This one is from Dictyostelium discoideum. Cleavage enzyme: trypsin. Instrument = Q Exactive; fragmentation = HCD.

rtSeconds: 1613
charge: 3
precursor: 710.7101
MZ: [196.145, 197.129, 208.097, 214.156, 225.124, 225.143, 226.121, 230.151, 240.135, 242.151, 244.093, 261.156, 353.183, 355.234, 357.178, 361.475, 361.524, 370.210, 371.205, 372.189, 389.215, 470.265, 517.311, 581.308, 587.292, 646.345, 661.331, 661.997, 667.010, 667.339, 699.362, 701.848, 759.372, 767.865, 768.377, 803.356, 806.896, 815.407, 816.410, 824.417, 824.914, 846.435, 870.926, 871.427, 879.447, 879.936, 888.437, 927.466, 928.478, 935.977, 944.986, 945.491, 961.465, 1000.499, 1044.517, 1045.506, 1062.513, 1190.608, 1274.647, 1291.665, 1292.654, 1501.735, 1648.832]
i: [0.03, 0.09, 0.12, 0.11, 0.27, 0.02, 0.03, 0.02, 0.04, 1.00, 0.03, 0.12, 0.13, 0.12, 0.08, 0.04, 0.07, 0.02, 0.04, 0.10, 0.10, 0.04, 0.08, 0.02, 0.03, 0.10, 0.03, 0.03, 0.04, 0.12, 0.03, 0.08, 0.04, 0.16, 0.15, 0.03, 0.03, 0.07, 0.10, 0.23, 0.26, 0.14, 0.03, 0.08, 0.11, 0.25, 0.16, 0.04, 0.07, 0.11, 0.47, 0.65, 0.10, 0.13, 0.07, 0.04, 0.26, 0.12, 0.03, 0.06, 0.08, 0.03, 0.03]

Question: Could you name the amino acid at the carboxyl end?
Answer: Lysine (K)

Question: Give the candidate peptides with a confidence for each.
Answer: LQLQLDQTKTDAEEKQNK
Conf.: 0.99

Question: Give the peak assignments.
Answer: a2 (214.156) | b2-NH3 (225.124) | internal TK (230.151) | b2 (242.151) | internal DQ (244.093) | y2 (261.156) | b3 (355.234) | internal QLD (357.178) | internal QLQ (370.210) | y3-H2O (371.205) | y3-NH3 (372.189) | y3 (389.215) | internal LQLD (470.265) | y4 (517.311) | y10-NH3^2 (587.292) | y5 (646.345) | y12-NH3^2 (701.848) | y13^2 (767.865) | y14-H2O^2 (815.407) | y14^2 (824.417) | y14^2+i (824.914) | y7 (846.435) | y15-H2O^2 (879.447) | y15-NH3^2 (879.936) | y15^2 (888.437) | y16-H2O^2 (935.977) | y16^2 (944.986) | y16^2+i (945.491) | y8 (961.465) | y17-NH3^2 (1000.499) | y9 (1062.513) | y10 (1190.608) | y11 (1291.665)

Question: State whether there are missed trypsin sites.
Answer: Cleavage was missed after K9 and K15, for a total of 2.

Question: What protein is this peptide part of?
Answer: PH domain-containing protein DDB_G0275795 (DDB_G0275795, Q1ZXL0), residues 518 to 535.